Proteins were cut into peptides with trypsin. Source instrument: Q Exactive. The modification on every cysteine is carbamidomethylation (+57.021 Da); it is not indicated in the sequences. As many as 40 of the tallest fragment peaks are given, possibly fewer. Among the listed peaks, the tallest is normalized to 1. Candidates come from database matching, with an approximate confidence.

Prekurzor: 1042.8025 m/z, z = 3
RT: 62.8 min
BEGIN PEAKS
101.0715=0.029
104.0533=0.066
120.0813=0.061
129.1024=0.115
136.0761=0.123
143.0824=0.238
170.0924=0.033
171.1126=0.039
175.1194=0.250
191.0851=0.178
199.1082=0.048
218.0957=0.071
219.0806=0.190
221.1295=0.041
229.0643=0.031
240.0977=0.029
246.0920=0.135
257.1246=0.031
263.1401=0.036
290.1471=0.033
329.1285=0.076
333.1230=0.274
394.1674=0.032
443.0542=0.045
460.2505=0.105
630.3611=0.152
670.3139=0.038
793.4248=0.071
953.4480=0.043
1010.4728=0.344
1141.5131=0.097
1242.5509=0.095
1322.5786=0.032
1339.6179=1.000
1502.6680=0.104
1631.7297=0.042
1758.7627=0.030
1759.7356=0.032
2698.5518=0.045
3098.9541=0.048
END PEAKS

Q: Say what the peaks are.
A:
| m/z | ion |
|---|---|
| 175.1194 | y1 |
| 290.1471 | y2 |
| 460.2505 | y4 |
| 630.3611 | y6 |
| 793.4248 | y7 |
| 953.4480 | y8 |
| 1010.4728 | y9 |
| 1141.5131 | y10 |
| 1242.5509 | y11 |
| 1339.6179 | y12 |
| 670.3139 | y12(2+) |
| 1502.6680 | y13 |
| 1758.7627 | y15 |
| 219.0806 | b2 |
| 333.1230 | b3 |
| 1322.5786 | y12-17 |
| 191.0851 | a2 |
| 171.1126 | internal-GI |
| 199.1082 | internal-PT |
| 218.0957 | internal-MN-28 |
| 246.0920 | internal-MN |
| 257.1246 | internal-QQ |
| 101.0715 | immonium Q |
| 104.0533 | immonium M |
| 120.0813 | immonium F |
| 136.0761 | immonium Y |

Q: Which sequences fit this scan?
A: {"SMNMTFLDENGKQQYPTMGCYGIGIDR": "firm"}

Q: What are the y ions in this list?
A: y1, y2, y4, y6, y7, y8, y9, y10, y11, y12, y13 and y15.

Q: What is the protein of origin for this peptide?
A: Proline--tRNA ligase (proS, A0A0B7H3D2, Treponema phagedenis), residues 427 to 453.

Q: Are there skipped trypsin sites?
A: Yes, 1: after K12.